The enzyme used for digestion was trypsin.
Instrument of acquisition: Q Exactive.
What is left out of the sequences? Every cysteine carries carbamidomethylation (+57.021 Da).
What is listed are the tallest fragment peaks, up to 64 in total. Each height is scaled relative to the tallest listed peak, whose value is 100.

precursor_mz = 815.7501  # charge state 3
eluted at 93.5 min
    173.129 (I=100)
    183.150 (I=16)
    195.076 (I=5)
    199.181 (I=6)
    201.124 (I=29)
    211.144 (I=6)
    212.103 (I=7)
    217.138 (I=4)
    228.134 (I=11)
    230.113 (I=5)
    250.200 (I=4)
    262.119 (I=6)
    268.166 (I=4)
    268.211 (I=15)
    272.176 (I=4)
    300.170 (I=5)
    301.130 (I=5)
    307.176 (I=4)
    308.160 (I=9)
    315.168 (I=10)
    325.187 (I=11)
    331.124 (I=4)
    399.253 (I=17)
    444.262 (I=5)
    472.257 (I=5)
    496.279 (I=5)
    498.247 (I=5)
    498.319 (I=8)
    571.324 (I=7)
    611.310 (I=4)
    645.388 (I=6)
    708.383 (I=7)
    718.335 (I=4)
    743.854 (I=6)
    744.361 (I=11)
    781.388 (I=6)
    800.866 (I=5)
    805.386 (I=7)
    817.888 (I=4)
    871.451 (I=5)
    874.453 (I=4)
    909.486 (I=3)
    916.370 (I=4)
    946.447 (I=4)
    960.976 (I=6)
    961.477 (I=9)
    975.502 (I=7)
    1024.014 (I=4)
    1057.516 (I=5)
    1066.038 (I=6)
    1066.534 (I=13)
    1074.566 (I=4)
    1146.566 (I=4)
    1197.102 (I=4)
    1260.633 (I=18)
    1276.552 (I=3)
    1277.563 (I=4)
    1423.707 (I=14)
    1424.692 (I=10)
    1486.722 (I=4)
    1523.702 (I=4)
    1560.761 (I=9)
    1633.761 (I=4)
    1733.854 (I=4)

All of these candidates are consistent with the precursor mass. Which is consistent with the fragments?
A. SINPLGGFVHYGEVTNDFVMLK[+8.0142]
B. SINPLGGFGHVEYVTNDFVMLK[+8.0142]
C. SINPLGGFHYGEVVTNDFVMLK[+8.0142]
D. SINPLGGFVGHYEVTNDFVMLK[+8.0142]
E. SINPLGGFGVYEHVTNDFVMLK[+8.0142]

A, namely SINPLGGFVHYGEVTNDFVMLK[+8.0142]. b and y ions matched: 15 for A, 12 for B, 12 for C, 13 for D and 12 for E.

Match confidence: 99%
Fragment assignments:
a2 173.13
int PL-CO 183.15
b2 201.12
int PL 211.14
int NP 212.10
int IN 228.13
y2-H2O 250.20
int GGF 262.12
int PLG 268.17
y2 268.21
int HY 301.13
b3 315.17
int INP 325.19
int TND 331.12
y3 399.25
int PLGGF 472.26
y4 498.32
int PLGGFV 571.32
y5 645.39
y7 874.45
y17++ 960.98
y17++ isotope 961.48
y8 975.50
b19++ 1024.01
y19-NH3++ 1057.52
y19++ 1066.04
y19++ isotope 1066.53
y9 1074.57
y11 1260.63
y12 1423.71
y13 1560.76